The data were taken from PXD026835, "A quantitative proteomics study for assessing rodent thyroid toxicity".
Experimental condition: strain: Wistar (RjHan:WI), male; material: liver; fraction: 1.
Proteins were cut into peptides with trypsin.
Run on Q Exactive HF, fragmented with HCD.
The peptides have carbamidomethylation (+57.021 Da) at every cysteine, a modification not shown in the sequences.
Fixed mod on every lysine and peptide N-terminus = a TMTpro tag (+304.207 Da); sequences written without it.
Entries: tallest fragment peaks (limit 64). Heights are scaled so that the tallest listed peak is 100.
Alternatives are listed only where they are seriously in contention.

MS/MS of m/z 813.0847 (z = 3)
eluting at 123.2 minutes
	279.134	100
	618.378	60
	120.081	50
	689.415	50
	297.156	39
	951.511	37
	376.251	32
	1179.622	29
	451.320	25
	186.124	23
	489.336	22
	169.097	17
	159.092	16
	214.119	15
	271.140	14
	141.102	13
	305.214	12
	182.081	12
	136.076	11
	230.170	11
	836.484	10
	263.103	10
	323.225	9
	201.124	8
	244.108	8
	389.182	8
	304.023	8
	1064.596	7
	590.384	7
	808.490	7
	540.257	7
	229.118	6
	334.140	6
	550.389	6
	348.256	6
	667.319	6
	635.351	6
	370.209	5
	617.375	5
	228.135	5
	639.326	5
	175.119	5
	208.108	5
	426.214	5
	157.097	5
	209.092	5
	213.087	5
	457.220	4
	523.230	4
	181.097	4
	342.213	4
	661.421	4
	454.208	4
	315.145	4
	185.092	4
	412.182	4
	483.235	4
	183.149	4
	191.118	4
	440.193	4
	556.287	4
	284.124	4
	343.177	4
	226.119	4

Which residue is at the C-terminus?
It is tyrosine (Y).

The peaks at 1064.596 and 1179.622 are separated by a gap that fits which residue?
Gap 115.026: aspartate (D), residue mass 115.027.

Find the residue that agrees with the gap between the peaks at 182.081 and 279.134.
gap=97.053; residue=proline (P); residue mass=97.053

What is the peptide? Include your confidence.
- ALEAFDLDPAQWGVNVQPY	99%

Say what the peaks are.
y2 279.134, b3 618.378, Imm-F 120.081, b4 689.415, int(PAQ) 297.156, b6 951.511, b1 376.251, b8 1179.622, int(VN-CO) 186.124, b2 489.336, int(PA) 169.097, Imm-W 159.092, int(VN) 214.119, int(GVN) 271.140, int(PA-CO) 141.102, tag ion 305.214, y1 182.081, Imm-Y 136.076, b5 836.484, int(FD) 263.103, int(DL-CO) 201.124, int(WG) 244.108, y3-H2O 389.182, b7 1064.596, a3 590.384, a5 808.490, int(PAQWG) 540.257, int(DL) 229.118, int(AFD) 334.140, a1 348.256, int(GVNV) 370.209, int(VQ) 228.135, int(PAQWGV) 639.326, int(GV) 157.097, int(DP) 213.087, int(WGVN) 457.220, a4 661.421, int(QW) 315.145, int(DP-CO) 185.092, int(DPAQ) 412.182, int(PAQW) 483.235, int(DPA) 284.124, int(WGV) 343.177, int(QP) 226.119

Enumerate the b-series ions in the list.
b1, b2, b3, b4, b5, b6, b7 and b8.

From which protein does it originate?
Serine hydroxymethyltransferase (Shmt2, A6HQW0), residues 123 to 141.

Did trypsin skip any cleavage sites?
Missed sites: 0.